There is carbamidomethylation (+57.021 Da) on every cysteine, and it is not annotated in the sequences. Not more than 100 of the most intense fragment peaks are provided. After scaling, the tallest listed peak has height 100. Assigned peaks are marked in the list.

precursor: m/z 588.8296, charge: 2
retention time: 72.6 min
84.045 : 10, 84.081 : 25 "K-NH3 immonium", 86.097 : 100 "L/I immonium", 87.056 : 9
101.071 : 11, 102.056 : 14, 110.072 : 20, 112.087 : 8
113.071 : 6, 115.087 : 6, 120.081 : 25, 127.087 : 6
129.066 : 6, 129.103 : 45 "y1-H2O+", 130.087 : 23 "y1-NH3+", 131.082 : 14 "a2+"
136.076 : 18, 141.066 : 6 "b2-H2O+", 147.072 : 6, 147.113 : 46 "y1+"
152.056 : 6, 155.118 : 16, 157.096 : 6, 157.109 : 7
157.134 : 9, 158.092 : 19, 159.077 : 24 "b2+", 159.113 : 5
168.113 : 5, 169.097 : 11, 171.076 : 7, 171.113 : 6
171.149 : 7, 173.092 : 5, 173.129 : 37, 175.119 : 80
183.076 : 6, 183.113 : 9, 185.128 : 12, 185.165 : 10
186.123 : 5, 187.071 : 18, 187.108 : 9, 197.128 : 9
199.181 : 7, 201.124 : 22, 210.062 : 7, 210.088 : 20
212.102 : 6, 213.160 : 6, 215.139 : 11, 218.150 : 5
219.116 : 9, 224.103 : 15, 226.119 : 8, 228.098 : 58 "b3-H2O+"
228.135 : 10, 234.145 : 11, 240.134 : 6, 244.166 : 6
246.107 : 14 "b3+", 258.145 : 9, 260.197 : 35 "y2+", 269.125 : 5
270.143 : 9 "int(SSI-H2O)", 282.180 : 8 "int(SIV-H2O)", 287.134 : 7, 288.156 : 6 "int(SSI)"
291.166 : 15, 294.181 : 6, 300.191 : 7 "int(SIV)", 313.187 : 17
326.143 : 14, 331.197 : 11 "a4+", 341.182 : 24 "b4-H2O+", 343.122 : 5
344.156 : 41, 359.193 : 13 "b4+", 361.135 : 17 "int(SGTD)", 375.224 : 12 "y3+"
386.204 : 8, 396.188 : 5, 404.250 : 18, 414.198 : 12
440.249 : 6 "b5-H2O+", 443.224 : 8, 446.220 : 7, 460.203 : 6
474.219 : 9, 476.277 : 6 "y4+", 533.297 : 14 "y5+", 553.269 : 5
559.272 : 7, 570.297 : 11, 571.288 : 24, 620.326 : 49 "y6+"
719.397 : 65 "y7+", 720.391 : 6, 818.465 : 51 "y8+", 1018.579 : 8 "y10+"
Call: ASSIVVSGTDLK (99%)
Formula: C50H89N13O19; Calculated monoisotopic mass: 1175.6398 Da; Precursor error: +4.1 ppm; Matched intensity: 45%; Cleavages seen: 10 of 11; From protein: Fumarylacetoacetase (fah-1, Q94272); Protein positions: 164-175; Observed mass: 1175.645 Da; Order taken from the database: A1-S2

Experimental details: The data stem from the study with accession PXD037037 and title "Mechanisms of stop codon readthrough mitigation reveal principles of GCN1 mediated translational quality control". The study covers Caenorhabditis elegans and Homo sapiens. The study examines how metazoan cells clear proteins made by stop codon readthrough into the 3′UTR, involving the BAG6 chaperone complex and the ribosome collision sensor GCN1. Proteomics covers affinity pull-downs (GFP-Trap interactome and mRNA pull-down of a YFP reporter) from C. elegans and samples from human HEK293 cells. The protease used was trypsin. Instrument: Q Exactive HF, HCD.